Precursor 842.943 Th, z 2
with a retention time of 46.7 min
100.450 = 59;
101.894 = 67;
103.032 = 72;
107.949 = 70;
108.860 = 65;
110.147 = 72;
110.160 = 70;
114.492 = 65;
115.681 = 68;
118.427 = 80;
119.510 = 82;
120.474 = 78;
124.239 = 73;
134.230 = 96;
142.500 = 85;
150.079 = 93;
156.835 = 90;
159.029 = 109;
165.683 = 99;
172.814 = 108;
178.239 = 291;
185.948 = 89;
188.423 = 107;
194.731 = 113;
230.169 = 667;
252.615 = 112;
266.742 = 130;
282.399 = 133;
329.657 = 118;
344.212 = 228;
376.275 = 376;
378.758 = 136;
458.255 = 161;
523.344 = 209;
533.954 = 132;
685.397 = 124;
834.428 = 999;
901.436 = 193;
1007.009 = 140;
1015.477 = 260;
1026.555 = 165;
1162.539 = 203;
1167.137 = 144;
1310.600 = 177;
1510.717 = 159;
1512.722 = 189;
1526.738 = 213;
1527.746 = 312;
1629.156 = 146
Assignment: (tmt)-NNNSNQNFFK(tmt), 0.99
PTMs: a TMT 6/10/11-plex tag on the N-terminus and a TMT 6/10/11-plex tag on K10; Monoisotopic mass: 1683.8735 Da; Matched intensity: 43%; Cleavages seen: 7 of 9; Stretches of unproven order: N3-S4, N5-Q6
Fragment ions: 230.169 [intact tag], 344.212 [b1], 376.275 [y1], 458.255 [b2], 523.344 [y2], 834.428 [precursor-17^2+], 901.436 [b6], 1015.477 [b7], 1026.555 [y6], 1162.539 [b8]

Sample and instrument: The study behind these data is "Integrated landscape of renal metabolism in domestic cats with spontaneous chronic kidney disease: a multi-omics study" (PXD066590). The analysed material came from Felis catus. The sample: material: kidney cortex. Digestion enzyme: trypsin. The spectra were recorded on Orbitrap Fusion Lumos.